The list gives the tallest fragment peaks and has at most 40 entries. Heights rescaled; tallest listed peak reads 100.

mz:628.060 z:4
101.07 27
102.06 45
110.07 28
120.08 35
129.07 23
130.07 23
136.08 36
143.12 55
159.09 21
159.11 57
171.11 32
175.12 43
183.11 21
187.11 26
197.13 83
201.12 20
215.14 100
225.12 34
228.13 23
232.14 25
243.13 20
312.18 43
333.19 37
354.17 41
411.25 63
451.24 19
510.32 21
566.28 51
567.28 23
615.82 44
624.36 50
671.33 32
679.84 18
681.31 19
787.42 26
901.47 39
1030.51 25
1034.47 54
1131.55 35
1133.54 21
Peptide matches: {"EIEVSHWGNVQVTENYNVVHR": "confident, 99%"}
Elemental formula: C110H165N33O35
Calculated mass: 2508.2146 Da
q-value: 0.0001
Stretches of unproven order: E1-I2, E3-V10
Peaks accounted for: 101.07 = immonium Q; 102.06 = a(1); 110.07 = immonium H; 136.08 = immonium Y; 159.09 = immonium W; 159.11 = VS-CO internal; 175.12 = y(1); 183.11 = VT-H2O internal; 187.11 = VS internal; 201.12 = VT internal; 215.14 = a(2); 225.12 = b(2)-H2O; 228.13 = VQ internal; 243.13 = b(2); 312.18 = y(2); 354.17 = b(3)-H2O; 411.25 = y(3); 451.24 = y(7)++; 510.32 = y(4); 566.28 = y(9)++; 567.28 = b(10)-H2O++; 615.82 = y(10)++; 624.36 = y(5); 671.33 = y(11)-NH3++; 679.84 = y(11)++; 787.42 = y(6); 901.47 = y(7); 1030.51 = y(8); 1034.47 = b(9)-H2O; 1131.55 = y(9); 1133.54 = b(10)-H2O

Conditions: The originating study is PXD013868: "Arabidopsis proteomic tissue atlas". The origin of the sample is Arabidopsis thaliana. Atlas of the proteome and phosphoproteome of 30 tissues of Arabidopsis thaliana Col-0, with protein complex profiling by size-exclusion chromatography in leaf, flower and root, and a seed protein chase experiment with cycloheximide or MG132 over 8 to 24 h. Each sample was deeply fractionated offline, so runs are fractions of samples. Sample conditions: strain: Columbia-0; genotype: wild type. Proteolysis was carried out with trypsin. These are HCD spectra acquired on Q Exactive HF.